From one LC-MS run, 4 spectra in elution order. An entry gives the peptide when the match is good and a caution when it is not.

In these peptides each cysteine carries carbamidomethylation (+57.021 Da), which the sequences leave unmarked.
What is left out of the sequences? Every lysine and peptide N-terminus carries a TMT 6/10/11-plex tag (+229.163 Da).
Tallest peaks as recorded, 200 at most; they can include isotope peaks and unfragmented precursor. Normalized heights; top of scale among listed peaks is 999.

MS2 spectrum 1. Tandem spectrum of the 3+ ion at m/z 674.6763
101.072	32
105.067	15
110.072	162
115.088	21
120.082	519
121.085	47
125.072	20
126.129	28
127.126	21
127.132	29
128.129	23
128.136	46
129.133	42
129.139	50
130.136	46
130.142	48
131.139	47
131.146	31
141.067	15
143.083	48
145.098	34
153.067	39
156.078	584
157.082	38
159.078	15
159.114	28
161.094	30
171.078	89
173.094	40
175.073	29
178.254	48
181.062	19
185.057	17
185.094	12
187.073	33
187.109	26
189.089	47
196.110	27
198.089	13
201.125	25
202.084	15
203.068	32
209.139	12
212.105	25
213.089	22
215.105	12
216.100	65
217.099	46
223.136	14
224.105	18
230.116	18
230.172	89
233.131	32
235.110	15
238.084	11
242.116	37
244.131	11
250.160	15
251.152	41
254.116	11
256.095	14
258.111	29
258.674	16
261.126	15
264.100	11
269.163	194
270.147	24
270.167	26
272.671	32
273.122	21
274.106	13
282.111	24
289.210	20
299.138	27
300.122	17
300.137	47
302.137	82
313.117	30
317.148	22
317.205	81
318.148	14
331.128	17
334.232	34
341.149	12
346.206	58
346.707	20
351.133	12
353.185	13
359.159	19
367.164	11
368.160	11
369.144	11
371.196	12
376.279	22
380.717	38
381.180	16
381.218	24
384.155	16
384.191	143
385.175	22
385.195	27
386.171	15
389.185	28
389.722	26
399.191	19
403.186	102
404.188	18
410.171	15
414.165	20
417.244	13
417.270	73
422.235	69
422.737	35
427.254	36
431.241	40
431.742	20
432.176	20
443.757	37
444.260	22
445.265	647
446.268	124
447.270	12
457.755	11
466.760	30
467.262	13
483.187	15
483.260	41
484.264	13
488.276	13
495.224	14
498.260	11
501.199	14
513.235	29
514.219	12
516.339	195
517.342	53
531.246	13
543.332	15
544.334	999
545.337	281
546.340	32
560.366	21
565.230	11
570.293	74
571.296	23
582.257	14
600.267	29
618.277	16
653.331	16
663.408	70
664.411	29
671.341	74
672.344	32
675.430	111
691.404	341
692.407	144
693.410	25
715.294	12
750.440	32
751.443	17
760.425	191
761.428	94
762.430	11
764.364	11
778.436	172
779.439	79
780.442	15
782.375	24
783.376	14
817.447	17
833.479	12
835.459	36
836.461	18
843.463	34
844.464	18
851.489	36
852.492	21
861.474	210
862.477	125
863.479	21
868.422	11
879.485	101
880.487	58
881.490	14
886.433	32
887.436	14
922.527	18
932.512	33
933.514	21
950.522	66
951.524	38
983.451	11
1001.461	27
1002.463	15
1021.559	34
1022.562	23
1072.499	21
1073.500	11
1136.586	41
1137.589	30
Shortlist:
- SQVFSTAADSQTSVDIH (99%)
Modifications: only the fixed ones; Monoisotopic mass: 2020.9905 Da; Share of listed intensity explained: 82%
Fragment annotation: 101.072: imm. Q | 110.072: imm. H | 115.088: internal AA-CO | 120.082: imm. F | 121.085: imm. F iso1 | 126.129: tag reporter | 127.126: tag reporter | 127.132: tag reporter | 128.129: tag reporter | 128.136: tag reporter | 129.133: tag reporter | 129.139: tag reporter | 130.136: tag reporter | 130.142: tag reporter | 131.139: tag reporter | 131.146: tag reporter | 143.083: internal AA | 145.098: internal TA-CO | 156.078: y1 | 157.082: y1 iso1 | 159.078: internal AD-CO | 159.114: internal SV-CO | 161.094: internal ST-CO | 171.078: internal ST-H2O | 173.094: internal TA | 175.073: internal DS-CO | 185.057: internal DS-H2O | 187.073: internal AD | 187.109: internal SV | 189.089: internal ST | 198.089: internal SQ-H2O | 203.068: internal DS | 212.105: internal QT-H2O | 215.105: internal VD | 216.100: internal SQ | 217.099: internal FS-H2O | 230.116: internal QT | 230.172: whole tag | 233.131: y4-H2O^2+ | 235.110: internal FS | 244.131: internal TAA | 251.152: y2-H2O | 256.095: internal ADS-H2O | 258.111: internal AAD | 269.163: y2 | 270.167: y2 iso1 | 274.106: internal ADS | 289.210: a1 | 299.138: internal SQT-H2O | 302.137: internal SVD | 313.117: internal DSQ-H2O | 317.148: internal SQT | 317.205: b1 | 331.128: internal DSQ | 359.159: internal TAAD | 384.191: y3 | 385.195: y3 iso1 | 403.186: internal TSVD | 404.188: internal TSVD iso1 | 417.270: a2 | 427.254: b2-H2O | 432.176: internal DSQT | 445.265: b2 | 446.268: b2 iso1 | 447.270: b2 iso2 | 483.260: y4 | 484.264: y4 iso1 | 516.339: a3 | 517.342: a3 iso1 | 544.334: b3 | 545.337: b3 iso1 | 546.340: b3 iso2 | 570.293: y5 | 571.296: y5 iso1 | 653.331: y6-H2O | 663.408: a4 | 664.411: a4 iso1 | 671.341: y6 | 672.344: y6 iso1 | 691.404: b4 | 692.407: b4 iso1 | 693.410: b4 iso2 | 750.440: a5 | 751.443: a5 iso1 | 760.425: b5-H2O | 761.428: b5-H2O iso1 | 762.430: b5-H2O iso2 | 778.436: b5 | 779.439: b5 iso1 | 780.442: b5 iso2 | 782.375: y7-NH3 | 783.376: y7-NH3 iso1 | 851.489: a6 | 852.492: a6 iso1 | 861.474: b6-H2O | 862.477: b6-H2O iso1 | 863.479: b6-H2O iso2 | 868.422: y8-H2O | 879.485: b6 | 880.487: b6 iso1 | 881.490: b6 iso2 | 886.433: y8 | 887.436: y8 iso1 | 922.527: a7 | 932.512: b7-H2O | 933.514: b7-H2O iso1 | 950.522: b7 | 951.524: b7 iso1 | 983.451: y9-H2O | 1001.461: y9 | 1002.463: y9 iso1 | 1021.559: b8 | 1022.562: b8 iso1 | 1072.499: y10 | 1073.500: y10 iso1 | 1136.586: b9 | 1137.589: b9 iso1

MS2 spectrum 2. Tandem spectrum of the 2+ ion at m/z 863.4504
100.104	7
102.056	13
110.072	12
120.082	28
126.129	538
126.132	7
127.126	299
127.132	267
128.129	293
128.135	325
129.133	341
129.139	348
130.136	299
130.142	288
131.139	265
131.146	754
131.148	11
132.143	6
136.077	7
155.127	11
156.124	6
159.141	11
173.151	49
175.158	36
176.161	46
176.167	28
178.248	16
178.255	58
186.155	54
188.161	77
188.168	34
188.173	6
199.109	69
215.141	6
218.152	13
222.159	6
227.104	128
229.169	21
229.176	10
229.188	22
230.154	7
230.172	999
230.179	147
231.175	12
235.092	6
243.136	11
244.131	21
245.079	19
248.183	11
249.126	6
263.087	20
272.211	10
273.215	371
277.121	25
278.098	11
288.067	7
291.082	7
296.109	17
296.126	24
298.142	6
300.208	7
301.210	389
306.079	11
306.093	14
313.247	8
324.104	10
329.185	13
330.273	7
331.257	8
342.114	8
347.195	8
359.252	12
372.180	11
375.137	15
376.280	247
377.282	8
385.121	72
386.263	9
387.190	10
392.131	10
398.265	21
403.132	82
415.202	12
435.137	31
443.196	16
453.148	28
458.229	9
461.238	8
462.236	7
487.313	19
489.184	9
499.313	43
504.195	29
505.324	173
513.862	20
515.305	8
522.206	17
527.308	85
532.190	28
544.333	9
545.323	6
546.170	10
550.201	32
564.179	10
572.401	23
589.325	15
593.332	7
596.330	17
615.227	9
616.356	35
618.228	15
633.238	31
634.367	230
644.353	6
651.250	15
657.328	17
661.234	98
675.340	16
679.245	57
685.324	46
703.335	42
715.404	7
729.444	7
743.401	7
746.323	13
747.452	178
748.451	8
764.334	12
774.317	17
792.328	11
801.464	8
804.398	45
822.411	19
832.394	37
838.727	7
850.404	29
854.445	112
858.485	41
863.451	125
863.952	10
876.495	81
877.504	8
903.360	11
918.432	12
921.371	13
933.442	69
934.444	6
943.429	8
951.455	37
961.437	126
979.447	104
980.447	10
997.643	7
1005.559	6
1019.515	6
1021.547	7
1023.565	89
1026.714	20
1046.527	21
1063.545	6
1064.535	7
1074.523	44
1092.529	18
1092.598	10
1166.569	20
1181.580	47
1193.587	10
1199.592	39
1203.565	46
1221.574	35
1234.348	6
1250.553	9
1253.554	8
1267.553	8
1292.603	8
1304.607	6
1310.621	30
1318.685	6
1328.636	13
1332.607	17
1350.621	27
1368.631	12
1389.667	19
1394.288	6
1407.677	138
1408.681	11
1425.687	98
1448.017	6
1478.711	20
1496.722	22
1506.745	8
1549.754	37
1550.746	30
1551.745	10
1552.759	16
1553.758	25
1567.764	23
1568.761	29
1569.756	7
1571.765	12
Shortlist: unassigned

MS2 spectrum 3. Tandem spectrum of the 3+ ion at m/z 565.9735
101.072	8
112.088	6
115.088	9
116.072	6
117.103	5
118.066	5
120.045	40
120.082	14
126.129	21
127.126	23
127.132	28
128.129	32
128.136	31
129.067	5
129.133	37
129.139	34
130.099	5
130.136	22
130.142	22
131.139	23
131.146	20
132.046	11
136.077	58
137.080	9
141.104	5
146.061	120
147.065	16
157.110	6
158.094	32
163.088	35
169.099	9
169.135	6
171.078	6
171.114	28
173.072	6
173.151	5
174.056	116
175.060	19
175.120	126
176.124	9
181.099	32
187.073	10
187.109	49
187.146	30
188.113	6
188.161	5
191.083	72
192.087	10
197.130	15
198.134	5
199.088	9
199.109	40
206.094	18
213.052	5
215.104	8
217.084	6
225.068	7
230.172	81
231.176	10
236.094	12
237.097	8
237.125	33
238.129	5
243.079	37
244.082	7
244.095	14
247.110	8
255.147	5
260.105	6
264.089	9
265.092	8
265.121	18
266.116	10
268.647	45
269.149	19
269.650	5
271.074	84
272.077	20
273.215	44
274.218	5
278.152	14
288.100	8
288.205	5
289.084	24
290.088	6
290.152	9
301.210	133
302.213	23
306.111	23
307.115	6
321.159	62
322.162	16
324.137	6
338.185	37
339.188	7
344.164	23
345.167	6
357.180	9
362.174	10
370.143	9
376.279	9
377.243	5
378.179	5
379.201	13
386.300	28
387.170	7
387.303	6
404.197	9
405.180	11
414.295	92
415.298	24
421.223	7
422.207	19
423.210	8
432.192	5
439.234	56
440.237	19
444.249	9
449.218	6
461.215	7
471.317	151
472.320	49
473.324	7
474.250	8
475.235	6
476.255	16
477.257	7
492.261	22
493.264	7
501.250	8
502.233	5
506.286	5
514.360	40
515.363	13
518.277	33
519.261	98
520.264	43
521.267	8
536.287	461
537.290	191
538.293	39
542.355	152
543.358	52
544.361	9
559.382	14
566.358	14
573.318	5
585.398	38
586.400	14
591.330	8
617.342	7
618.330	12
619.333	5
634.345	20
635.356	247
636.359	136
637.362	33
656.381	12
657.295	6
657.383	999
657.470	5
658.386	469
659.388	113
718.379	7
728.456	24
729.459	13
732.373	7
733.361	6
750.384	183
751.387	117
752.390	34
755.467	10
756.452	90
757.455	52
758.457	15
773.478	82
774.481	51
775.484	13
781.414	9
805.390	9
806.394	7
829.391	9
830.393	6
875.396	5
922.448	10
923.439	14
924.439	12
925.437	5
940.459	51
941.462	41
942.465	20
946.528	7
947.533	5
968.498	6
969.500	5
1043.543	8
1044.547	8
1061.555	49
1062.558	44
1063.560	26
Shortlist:
- ALGADVW[+3.9949]DVPTYR (90%)
Modifications: oxidation to kynurenine on W7; Monoisotopic mass: 1694.8831 Da; Share of listed intensity explained: 81%
Fragment annotation: 101.072: internal GA-CO | 112.088: imm. R-NH3 | 126.129: tag reporter | 127.126: tag reporter | 127.132: tag reporter | 128.129: tag reporter | 128.136: tag reporter | 129.067: internal GA | 129.133: tag reporter | 129.139: tag reporter | 130.136: tag reporter | 130.142: tag reporter | 131.139: tag reporter | 131.146: tag reporter | 136.077: imm. Y | 137.080: imm. Y iso1 | 157.110: y1-H2O | 158.094: y1-NH3 | 169.135: internal VP-CO | 171.114: internal LG | 175.120: y1 | 176.124: y1 iso1 | 181.099: internal PT-H2O | 187.073: internal AD | 187.109: internal DV-CO | 188.113: internal DV-CO iso1 | 197.130: internal VP | 198.134: internal VP iso1 | 199.109: internal PT | 215.104: internal DV | 230.172: whole tag | 231.176: whole tag iso1 | 237.125: internal TY-CO | 238.129: internal TY-CO iso1 | 244.095: internal GAD | 247.110: internal TY-H2O | 265.121: internal TY | 268.647: y4^2+ | 269.149: y4^2+ iso1 | 269.650: y4^2+ iso2 | 273.215: a1 | 274.218: a1 iso1 | 290.152: internal VW[+3.9949] | 301.210: b1 | 302.213: b1 iso1 | 306.111: internal W[+3.9949]D | 307.115: internal W[+3.9949]D iso1 | 321.159: y2-NH3 | 322.162: y2-NH3 iso1 | 338.185: y2 | 339.188: y2 iso1 | 344.164: internal PTY-H2O | 345.167: internal PTY-H2O iso1 | 357.180: internal LGAD | 362.174: internal PTY | 386.300: a2 | 387.303: a2 iso1 | 405.180: internal DVW[+3.9949] | 414.295: b2 | 415.298: b2 iso1 | 421.223: y3-H2O | 422.207: y3-NH3 | 423.210: y3-NH3 iso1 | 439.234: y3 | 440.237: y3 iso1 | 471.317: b3 | 472.320: b3 iso1 | 473.324: b3 iso2 | 502.233: internal W[+3.9949]DVP | 514.360: a4 | 515.363: a4 iso1 | 518.277: y4-H2O | 519.261: y4-NH3 | 520.264: y4-NH3 iso1 | 521.267: y4-NH3 iso2 | 536.287: y4 | 537.290: y4 iso1 | 538.293: y4 iso2 | 542.355: b4 | 543.358: b4 iso1 | 544.361: b4 iso2 | 617.342: y5-H2O | 618.330: y5-NH3 | 619.333: y5-NH3 iso1 | 635.356: y5 | 636.359: y5 iso1 | 637.362: y5 iso2 | 657.383: b5 | 658.386: b5 iso1 | 659.388: b5 iso2 | 728.456: a6 | 729.459: a6 iso1 | 732.373: y6-H2O | 733.361: y6-NH3 | 750.384: y6 | 751.387: y6 iso1 | 752.390: y6 iso2 | 756.452: b6 | 757.455: b6 iso1 | 758.457: b6 iso2 | 922.448: y7-H2O | 923.439: y7-NH3 | 924.439: y7-NH3 iso1 | 925.437: y7-NH3 iso2 | 940.459: y7 | 941.462: y7 iso1 | 942.465: y7 iso2 | 946.528: b7 | 947.533: b7 iso1 | 1043.543: b8-H2O | 1044.547: b8-H2O iso1 | 1061.555: b8 | 1062.558: b8 iso1 | 1063.560: b8 iso2

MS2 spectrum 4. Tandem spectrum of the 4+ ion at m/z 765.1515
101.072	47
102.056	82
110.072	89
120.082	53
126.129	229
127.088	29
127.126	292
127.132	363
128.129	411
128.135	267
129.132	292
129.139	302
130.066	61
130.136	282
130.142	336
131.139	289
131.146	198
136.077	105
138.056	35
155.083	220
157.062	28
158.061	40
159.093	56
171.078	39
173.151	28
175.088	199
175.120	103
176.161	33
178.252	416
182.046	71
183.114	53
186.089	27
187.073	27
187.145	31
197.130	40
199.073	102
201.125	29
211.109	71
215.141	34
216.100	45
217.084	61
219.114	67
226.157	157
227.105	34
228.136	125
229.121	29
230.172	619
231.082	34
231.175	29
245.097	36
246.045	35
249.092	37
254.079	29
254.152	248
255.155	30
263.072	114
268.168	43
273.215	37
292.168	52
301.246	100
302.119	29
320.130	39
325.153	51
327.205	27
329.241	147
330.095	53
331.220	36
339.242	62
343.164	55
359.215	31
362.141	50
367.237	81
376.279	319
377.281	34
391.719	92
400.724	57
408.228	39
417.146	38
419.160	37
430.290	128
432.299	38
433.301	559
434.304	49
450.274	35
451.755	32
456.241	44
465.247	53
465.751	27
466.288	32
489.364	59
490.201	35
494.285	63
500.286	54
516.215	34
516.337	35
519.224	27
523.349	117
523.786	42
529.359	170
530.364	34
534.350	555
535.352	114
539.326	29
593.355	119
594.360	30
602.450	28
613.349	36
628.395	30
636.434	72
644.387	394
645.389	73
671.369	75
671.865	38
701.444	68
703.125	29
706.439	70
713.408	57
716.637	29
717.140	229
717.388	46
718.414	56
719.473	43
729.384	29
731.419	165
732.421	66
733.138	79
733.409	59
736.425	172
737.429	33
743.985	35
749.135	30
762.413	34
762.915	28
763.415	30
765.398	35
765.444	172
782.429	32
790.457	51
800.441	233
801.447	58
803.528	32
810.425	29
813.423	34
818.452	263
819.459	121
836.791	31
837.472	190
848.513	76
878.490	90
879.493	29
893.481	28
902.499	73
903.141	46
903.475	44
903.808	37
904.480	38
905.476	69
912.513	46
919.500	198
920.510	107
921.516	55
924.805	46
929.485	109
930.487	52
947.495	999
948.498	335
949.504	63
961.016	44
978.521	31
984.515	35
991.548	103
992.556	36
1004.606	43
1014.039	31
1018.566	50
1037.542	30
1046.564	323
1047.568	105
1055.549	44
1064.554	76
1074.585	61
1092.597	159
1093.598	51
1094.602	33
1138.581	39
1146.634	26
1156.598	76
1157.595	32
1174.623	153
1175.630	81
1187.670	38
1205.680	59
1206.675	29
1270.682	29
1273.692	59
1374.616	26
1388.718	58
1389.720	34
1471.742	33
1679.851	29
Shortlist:
- VTVDSSEVQVDMPGVITAM[+31.9898]TW[+15.9949]TGK (75%)
- VTVDSSEVQVDMP[+15.9949]GVITAM[+31.9898]TWTGK (10%)
- something else (15%)
Fragment annotation, taking the likeliest candidate: 101.072: imm. Q | 102.056: imm. E | 126.129: tag reporter | 127.088: internal PG-CO | 127.126: tag reporter | 127.132: tag reporter | 128.129: tag reporter | 128.135: tag reporter | 129.132: tag reporter | 129.139: tag reporter | 130.136: tag reporter | 130.142: tag reporter | 131.139: tag reporter | 131.146: tag reporter | 155.083: internal PG | 159.093: imm. W | 183.114: internal TV-H2O | 187.145: internal IT-CO | 197.130: internal IT-H2O | 199.073: internal SE-H2O | 201.125: internal TV | 211.109: internal EV-H2O | 215.141: internal IT | 217.084: internal SE | 228.136: internal VQ | 229.121: internal EV | 230.172: whole tag | 231.175: whole tag iso1 | 254.152: internal PGV | 255.155: internal PGV iso1 | 301.246: a1 | 327.205: internal VQV | 329.241: b1 | 343.164: internal QVD | 367.237: internal PGVI | 376.279: y1 | 377.281: y1 iso1 | 430.290: b2 | 433.301: y2 | 434.304: y2 iso1 | 516.337: y3-H2O | 529.359: b3 | 530.364: b3 iso1 | 534.350: y3 | 535.352: y3 iso1 | 539.326: internal PGVITA | 644.387: b4 | 645.389: b4 iso1 | 713.408: b5-H2O | 718.414: y4-H2O | 731.419: b5 | 732.421: b5 iso1 | 736.425: y4 | 737.429: y4 iso1 | 790.457: a6 | 800.441: b6-H2O | 801.447: b6-H2O iso1 | 818.452: b6 | 819.459: b6 iso1 | 837.472: y5 | 919.500: a7 | 920.510: a7 iso1 | 921.516: a7 iso2 | 929.485: b7-H2O | 930.487: b7-H2O iso1 | 947.495: b7 | 948.498: b7 iso1 | 949.504: b7 iso2 | 1018.566: a8 | 1046.564: b8 | 1047.568: b8 iso1 | 1146.634: a9 | 1174.623: b9 | 1175.630: b9 iso1 | 1273.692: b10 | 1388.718: b11 | 1389.720: b11 iso1

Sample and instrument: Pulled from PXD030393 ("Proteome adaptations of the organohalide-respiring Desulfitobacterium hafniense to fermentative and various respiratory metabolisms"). Organism(s): Desulfitobacterium hafniense DCB-2. Experimental condition: strain: DCB-2; material: cells; extract: OFF-Gel peptide fraction; fraction: 01. Enzyme used for proteolysis: trypsin. The peptide ions were fragmented by HCD; the mass spectrometer was Orbitrap Fusion Lumos.